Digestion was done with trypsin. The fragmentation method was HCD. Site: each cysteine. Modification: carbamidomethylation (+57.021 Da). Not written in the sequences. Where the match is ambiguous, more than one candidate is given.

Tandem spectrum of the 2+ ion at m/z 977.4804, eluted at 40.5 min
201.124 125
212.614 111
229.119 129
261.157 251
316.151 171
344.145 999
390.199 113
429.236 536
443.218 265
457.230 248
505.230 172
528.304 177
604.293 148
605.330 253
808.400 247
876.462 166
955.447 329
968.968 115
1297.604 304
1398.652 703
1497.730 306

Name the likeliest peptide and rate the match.
1) LN[Deamidated]DIVTGGDIFGFVDENK [0.95]

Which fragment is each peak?
  201.12 a2
  229.12 b2
  261.16 y2
  316.15 a3
  344.15 b3
  390.20 y3
  429.24 a4
  443.22 N[Deamidated]DIV internal
  457.23 b4
  505.23 y4
  604.29 y5
  955.45 y8
  968.97 precursor-17^2
  1297.60 y12
  1398.65 y13
  1497.73 y14

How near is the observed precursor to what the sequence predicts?
Calculation gives m/z 977.4756, hence an error of +4.9 ppm.

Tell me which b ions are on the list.
b2, b3 and b4.

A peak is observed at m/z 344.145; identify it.
The signal at m/z 344.145 is annotated b3: the first 3 residues (LND), charge 1+.

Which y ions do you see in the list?
y2, y3, y4, y5, y8, y12, y13 and y14.